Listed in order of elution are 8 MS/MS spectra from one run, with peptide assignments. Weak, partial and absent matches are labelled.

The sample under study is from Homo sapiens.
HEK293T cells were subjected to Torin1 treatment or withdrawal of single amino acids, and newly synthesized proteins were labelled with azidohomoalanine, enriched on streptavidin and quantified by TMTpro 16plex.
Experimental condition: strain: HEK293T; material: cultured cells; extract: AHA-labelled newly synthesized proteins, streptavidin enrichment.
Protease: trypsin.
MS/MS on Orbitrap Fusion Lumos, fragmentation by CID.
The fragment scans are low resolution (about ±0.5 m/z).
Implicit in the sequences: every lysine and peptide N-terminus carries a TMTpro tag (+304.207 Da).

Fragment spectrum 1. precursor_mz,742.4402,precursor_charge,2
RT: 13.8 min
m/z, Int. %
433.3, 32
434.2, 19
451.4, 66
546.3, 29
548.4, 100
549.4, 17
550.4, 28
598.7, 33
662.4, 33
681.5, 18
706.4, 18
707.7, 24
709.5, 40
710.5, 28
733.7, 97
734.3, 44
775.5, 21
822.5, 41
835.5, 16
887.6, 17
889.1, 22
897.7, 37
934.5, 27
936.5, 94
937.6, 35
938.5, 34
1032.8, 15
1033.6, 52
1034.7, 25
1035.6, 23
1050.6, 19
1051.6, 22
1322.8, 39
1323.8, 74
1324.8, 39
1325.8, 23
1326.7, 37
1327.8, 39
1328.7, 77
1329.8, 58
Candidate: ENWTVVK
P(correct): 98%
Molecular formula: C56[13C]14H112N12[15N]4O18
Calculated monoisotopic mass: 1482.8692 Da
Explained intensity: 46%
Bonds covered: 6 of 6
Residues the ladder does not order: none
Fragment matches: 433.3 is y_1-H2O, 434.2 is b_1, 451.4 is y_1, 548.4 is b_2, 549.4 is b_2 13C, 550.4 is y_2, 706.4 is a_3, 733.7 is parent-H2O^2+, 734.3 is b_3, 835.5 is b_4, 934.5 is b_5, 936.5 is y_5, 937.6 is y_5 13C, 1033.6 is b_6, 1034.7 is b_6 13C, 1050.6 is y_6

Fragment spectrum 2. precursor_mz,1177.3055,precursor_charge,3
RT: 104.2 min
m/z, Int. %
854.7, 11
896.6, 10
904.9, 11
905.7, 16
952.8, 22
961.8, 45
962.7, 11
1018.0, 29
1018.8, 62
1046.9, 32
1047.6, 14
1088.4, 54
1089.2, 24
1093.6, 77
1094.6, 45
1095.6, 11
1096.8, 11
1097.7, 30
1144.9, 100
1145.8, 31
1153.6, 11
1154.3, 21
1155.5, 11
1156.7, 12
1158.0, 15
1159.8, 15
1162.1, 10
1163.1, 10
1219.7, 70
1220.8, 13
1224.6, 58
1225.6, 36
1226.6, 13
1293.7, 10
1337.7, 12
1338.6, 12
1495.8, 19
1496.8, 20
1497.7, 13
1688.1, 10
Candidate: LKNDIEEQETLLGTIMPEEESAK
P(correct): 90%
Molecular formula: C135[13C]21H260N30[15N]6O52S
Calculated monoisotopic mass: 3528.9055 Da
Explained intensity: 50%
Bonds covered: 8 of 22
Residues the ladder does not order: L1-E9, P17-K23
Fragment matches: 854.7 is b_9^2+, 904.9 is b_10^2+, 952.8 is b_11-H2O^2+, 961.8 is b_11^2+, 1018.0 is b_12^2+, 1046.9 is b_13^2+, 1093.6 is y_7, 1094.6 is y_7 13C, 1144.9 is b_15-H2O^2+, 1153.6 is b_15^2+, 1224.6 is y_8, 1225.6 is y_8 13C, 1337.7 is y_9, 1338.6 is y_9 13C, 1495.8 is y_11

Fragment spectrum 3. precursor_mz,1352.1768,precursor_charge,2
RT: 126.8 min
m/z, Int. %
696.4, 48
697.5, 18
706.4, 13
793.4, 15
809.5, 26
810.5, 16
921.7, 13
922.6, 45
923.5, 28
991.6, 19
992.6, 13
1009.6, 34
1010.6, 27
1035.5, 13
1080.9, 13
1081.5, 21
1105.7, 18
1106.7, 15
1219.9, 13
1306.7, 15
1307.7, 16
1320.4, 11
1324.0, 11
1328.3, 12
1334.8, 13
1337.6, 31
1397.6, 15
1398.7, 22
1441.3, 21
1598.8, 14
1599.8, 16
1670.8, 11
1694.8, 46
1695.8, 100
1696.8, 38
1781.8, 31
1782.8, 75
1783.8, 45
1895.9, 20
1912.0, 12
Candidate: FEDLLSPAEYEALQSPSEAFR
P(correct): 99%
Molecular formula: C116[13C]7H184N26[15N]2O40
Calculated monoisotopic mass: 2702.3400 Da
Explained intensity: 61%
Bonds covered: 10 of 20
Residues the ladder does not order: F1-D3, A8-E9, Y10-E11, A12-L13, P16-R21
Fragment matches: 696.4 is b_3, 697.5 is b_3 13C, 706.4 is y_6, 793.4 is y_7, 809.5 is b_4, 810.5 is b_4 13C, 921.7 is y_8, 922.6 is b_5, 923.5 is b_5 13C, 991.6 is b_6-H2O, 992.6 is b_6-H2O 13C, 1009.6 is b_6, 1010.6 is b_6 13C, 1105.7 is y_10, 1106.7 is b_7, 1306.7 is b_9, 1397.6 is y_12, 1598.8 is b_11, 1599.8 is b_11 13C, 1694.8 is y_15, 1781.8 is y_16, 1782.8 is b_13, 1783.8 is b_13 13C

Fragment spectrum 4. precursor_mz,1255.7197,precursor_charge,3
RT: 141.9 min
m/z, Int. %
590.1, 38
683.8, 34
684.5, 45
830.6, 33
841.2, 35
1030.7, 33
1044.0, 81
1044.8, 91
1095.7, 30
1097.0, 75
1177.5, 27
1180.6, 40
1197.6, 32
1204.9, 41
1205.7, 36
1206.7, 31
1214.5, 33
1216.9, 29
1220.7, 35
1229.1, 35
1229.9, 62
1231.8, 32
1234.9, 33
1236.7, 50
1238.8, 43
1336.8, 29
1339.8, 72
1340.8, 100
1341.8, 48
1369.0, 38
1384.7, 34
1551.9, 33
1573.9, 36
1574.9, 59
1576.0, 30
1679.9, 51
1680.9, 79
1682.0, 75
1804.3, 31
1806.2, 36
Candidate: QLHEAIVTLGLAEPSTNISFPLVTVHLEK
P(correct): 90%
Molecular formula: C160[13C]14H284N38[15N]4O49
Calculated monoisotopic mass: 3764.1373 Da
Explained intensity: 27%
Bonds covered: 8 of 28
Residues the ladder does not order: Q1-V7, T8-L9, L11-E13, P14-I18, S19-F20, P21-V23, T24-V25, H26-K29
Fragment matches: 683.8 is b_10^2+, 830.6 is y_4, 1030.7 is y_6, 1044.0 is y_16^2+, 1095.7 is b_7, 1097.0 is b_18^2+, 1229.1 is y_20^2+, 1339.8 is y_9, 1573.9 is y_11, 1679.9 is b_13

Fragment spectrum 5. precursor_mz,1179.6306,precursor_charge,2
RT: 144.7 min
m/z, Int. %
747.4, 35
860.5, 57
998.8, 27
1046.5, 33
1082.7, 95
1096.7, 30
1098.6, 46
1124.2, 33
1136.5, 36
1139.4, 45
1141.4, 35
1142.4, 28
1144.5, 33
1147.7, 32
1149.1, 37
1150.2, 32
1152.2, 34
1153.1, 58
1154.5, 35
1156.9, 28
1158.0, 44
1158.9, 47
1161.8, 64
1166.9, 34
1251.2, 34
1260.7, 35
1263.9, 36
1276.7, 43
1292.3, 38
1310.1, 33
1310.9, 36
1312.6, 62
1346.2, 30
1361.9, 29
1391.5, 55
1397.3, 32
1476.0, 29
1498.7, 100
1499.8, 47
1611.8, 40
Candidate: WQQLWETPTLLWEAPR
P(correct): 90%
Molecular formula: C106[13C]7H165N25[15N]2O28
Calculated monoisotopic mass: 2357.2493 Da
Explained intensity: 31%
Bonds covered: 4 of 15
Residues the ladder does not order: W1-Q3, E6-T7, P8-R16
Fragment matches: 747.4 is b_3, 860.5 is b_4, 1046.5 is b_5, 1082.7 is y_9, 1276.7 is b_7, 1312.6 is y_11, 1498.7 is y_12, 1499.8 is y_12 13C, 1611.8 is y_13

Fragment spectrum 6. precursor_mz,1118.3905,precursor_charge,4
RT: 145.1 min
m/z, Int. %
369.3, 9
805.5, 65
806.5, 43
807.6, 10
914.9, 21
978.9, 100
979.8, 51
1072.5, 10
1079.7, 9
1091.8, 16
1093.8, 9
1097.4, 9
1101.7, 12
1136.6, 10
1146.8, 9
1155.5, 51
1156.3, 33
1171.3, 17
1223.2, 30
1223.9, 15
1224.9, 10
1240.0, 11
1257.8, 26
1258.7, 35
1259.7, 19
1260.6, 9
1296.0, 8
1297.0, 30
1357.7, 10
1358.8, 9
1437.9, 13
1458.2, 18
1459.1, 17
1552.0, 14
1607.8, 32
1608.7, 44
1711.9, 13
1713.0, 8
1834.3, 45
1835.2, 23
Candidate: KPGILGDSPLGALQPGAQPANPLLGELPAGGGLPPELPPR
P(correct): 60%
Other possibilities: something unlisted, 40%
Fragment matches: 369.3 is y_3, 805.5 is y_7, 914.9 is b_13^2+, 978.9 is b_14^2+, 1072.5 is y_11-NH3 or y_22-H2O^2+, 1136.6 is y_23-H2O^2+, 1146.8 is a_6, 1155.5 is b_18^2+, 1257.8 is y_13, 1296.0 is b_21^2+, 1458.2 is b_24^2+, 1607.8 is b_27^2+

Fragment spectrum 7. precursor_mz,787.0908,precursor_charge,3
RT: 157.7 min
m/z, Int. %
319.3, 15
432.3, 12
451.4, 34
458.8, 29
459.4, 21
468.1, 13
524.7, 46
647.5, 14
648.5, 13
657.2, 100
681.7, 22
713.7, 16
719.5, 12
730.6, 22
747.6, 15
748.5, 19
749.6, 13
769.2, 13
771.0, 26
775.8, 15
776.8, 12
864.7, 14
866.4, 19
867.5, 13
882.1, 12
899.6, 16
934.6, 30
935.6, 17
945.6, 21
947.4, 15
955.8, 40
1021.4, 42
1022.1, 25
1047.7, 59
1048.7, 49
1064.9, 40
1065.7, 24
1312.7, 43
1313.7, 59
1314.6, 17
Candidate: QTLTWIPDSFFSSLLSGR
P(correct): 90%
Molecular formula: C103[13C]7H168N24[15N]2O31
Calculated monoisotopic mass: 2358.2544 Da
Explained intensity: 51%
Bonds covered: 10 of 17
Residues the ladder does not order: Q1-L3, P7-F10, S13-L14, G17-R18
Fragment matches: 319.3 is y_3, 432.3 is y_4, 647.5 is b_3, 657.2 is y_12^2+, 713.7 is y_13^2+, 719.5 is y_7, 747.6 is b_10^2+, 748.5 is b_4, 864.7 is b_12^2+, 866.4 is y_8, 867.5 is y_8 13C, 934.6 is b_5, 935.6 is b_5 13C, 1021.4 is b_15^2+, 1047.7 is b_6, 1048.7 is b_6 13C, 1064.9 is b_16^2+, 1312.7 is y_12

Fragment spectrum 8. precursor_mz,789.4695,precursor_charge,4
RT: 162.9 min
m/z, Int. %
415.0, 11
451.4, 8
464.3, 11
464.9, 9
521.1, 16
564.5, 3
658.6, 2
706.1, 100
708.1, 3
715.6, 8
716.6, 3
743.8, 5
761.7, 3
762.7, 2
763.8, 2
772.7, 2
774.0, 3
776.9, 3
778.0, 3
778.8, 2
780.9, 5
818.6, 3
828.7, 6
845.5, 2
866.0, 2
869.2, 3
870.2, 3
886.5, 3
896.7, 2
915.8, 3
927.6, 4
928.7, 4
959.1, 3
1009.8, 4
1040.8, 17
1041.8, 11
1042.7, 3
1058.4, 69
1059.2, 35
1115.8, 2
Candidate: LLALLVIPPAITPGTDQLGMFTHK
P(correct): 90%
Molecular formula: C135[13C]14H246N30[15N]4O37S
Calculated monoisotopic mass: 3153.8485 Da
Explained intensity: 69%
Bonds covered: 5 of 23
Residues the ladder does not order: L1-L4, P8-H23
Fragment matches: 415.0 is b_5^2+, 451.4 is y_1, 464.3 is b_6^2+, 521.1 is b_7^2+, 706.1 is y_17^3+, 715.6 is b_4, 716.6 is b_4 13C, 828.7 is b_5, 927.6 is b_6, 1040.8 is b_7, 1041.8 is b_7 13C, 1058.4 is y_17^2+